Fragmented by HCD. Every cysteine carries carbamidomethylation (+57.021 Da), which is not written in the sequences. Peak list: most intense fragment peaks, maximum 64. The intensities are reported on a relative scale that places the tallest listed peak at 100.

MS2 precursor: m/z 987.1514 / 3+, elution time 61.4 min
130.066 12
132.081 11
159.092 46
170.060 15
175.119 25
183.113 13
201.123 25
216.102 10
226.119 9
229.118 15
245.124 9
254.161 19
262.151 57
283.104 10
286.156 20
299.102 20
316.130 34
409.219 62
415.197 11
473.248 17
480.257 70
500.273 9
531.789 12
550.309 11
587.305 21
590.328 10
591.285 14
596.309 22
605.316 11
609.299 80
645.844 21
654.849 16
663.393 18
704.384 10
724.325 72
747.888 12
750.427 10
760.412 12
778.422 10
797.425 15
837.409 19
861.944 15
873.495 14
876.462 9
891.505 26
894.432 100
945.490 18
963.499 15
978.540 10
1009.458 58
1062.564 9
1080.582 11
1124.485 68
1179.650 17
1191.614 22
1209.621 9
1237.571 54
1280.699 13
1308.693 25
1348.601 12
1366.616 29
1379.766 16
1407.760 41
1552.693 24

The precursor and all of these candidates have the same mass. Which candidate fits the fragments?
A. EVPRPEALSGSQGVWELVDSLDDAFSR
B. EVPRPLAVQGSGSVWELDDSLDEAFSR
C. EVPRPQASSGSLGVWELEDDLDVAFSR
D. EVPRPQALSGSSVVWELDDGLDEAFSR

The answer is D, EVPRPQALSGSSVVWELDDGLDEAFSR.

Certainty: very high
Explained peaks: 159.09 is imm W; 175.12 is y1+; 201.12 is a2+; 226.12 is int PQ; 229.12 is b2+; 245.12 is y2-NH3+; 254.16 is int PR; 262.15 is y2+; 286.16 is int VW; 316.13 is int WE; 409.22 is y3+; 415.20 is int VWE; 480.26 is y4+; 550.31 is int PRPQA; 591.29 is y5-H2O+; 596.31 is b12-H2O++; 605.32 is b12++; 609.30 is y5+; 645.84 is b13-H2O++; 654.85 is b13++; 663.39 is int PRPQAL; 704.38 is b14++; 724.33 is y6+; 750.43 is a7+; 760.41 is b7-H2O+; 778.42 is b7+; 797.43 is b15++; 837.41 is y7+; 861.94 is b16++; 873.50 is b8-H2O+; 891.51 is b8+; 894.43 is y8+; 978.54 is b9+; 1009.46 is y9+; 1124.49 is y10+; 1191.61 is b12-H2O+; 1209.62 is b12+; 1237.57 is y11+; 1280.70 is a13+; 1308.69 is b13+; 1348.60 is y12-H2O+; 1366.62 is y12+; 1379.77 is a14+; 1407.76 is b14+; 1552.69 is y13+